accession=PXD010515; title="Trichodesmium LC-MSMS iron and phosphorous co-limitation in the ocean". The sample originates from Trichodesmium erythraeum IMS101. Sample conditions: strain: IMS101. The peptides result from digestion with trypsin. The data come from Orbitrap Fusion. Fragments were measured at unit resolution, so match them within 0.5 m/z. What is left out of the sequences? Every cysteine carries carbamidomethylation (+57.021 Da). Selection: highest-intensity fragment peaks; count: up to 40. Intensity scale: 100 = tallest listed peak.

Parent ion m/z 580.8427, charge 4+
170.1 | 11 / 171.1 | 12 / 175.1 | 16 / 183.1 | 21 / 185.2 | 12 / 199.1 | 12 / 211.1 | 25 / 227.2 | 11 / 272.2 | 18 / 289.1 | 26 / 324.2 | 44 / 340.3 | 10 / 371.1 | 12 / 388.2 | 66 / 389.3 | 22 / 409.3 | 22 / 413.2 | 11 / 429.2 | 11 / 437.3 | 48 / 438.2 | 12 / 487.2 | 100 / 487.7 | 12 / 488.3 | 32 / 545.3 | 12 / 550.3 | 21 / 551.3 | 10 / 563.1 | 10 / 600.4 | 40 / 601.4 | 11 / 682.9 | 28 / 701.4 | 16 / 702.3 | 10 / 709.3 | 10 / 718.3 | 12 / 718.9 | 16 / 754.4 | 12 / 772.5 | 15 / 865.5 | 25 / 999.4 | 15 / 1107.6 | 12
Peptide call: PLLILAEDIEKEALATLVVNR
Confidence in the match: almost certain
Formula: C105H182N26O32
Calculated mass: 2319.3413 Da
Precursor mass error: +0.1 ppm
Intensity explained: 77%
From protein: Chaperonin GroEL 2 (groEL2, Q10WQ4)
Organism: Trichodesmium erythraeum
Measured neutral mass: 2319.342 Da
Order not shown by the fragments: P1-L2, A6-D8, I9-E10, K11-E12
Assignments: y1 (175.1), y2 (289.1), y3 (388.2), y4 (487.2), y5 (600.4), y6 (701.4), y7 (772.5), y18++ (999.4), b2 (211.1), b3 (324.2), b4 (437.3), b5 (550.3), b8 (865.5), b10 (1107.6), b12++ (682.9), b13++ (718.9), y3-NH3 (371.1), y7-H2O (754.4), b10-H2O++ (545.3), a2 (183.1), a4 (409.3), y3 13C (389.3), b4 13C (438.2), b5 13C (551.3), y5 13C (601.4)